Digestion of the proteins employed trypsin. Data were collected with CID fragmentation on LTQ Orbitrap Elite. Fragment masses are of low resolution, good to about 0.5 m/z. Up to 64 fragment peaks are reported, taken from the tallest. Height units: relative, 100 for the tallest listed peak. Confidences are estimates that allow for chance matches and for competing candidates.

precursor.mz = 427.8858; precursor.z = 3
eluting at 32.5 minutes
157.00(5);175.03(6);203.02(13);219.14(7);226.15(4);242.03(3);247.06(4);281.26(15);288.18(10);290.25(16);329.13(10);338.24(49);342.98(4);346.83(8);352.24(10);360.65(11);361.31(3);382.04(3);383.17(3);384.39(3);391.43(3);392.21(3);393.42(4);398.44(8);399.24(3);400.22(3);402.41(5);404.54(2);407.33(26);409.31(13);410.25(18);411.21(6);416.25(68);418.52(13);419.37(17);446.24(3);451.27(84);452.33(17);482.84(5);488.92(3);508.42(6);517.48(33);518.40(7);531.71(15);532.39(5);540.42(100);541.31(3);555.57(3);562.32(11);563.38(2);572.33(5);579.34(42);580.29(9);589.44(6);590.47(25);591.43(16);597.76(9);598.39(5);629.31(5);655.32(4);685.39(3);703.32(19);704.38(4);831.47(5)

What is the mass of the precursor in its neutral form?
Evaluating 3 × (m/z − 1.00728) gives 1280.636 Da.

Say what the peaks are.
m/z 288.18: y2 +IR
m/z 451.27: y3 +Y
m/z 226.15: y3^2
m/z 579.34: y4 +Q
m/z 290.25: y4^2
m/z 346.83: y5^2 +I
m/z 482.84: y8^2 +KGS
m/z 540.42: y9^2 +D
m/z 360.65: y9^3
m/z 597.76: y10^2 +D
m/z 203.02: b2 +SD
m/z 446.24: b4 +DK
m/z 703.32: b7 +GSI
m/z 352.24: b7^2
m/z 831.47: b8 +Q
m/z 416.25: b8^2
m/z 562.32: y4-NH3
m/z 407.33: b8-H2O^2
m/z 452.33: y3 M+1
m/z 563.38: y4-NH3 M+1
m/z 580.29: y4 M+1
m/z 704.38: b7 M+1

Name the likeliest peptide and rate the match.
1. SDDKGSIQYIR (confident)

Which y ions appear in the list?
y2, y3, y4, y5, y8, y9 and y10.

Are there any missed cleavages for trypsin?
1 found, after K4.

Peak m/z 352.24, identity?
The peak at m/z 352.24 is assigned to b7^2, which represents the first 7 residues (SDDKGSI), charge 2+.

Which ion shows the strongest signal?
The identity of the m/z 540.42 peak is y9^2: the last 9 residues (DKGSIQYIR), charge 2+.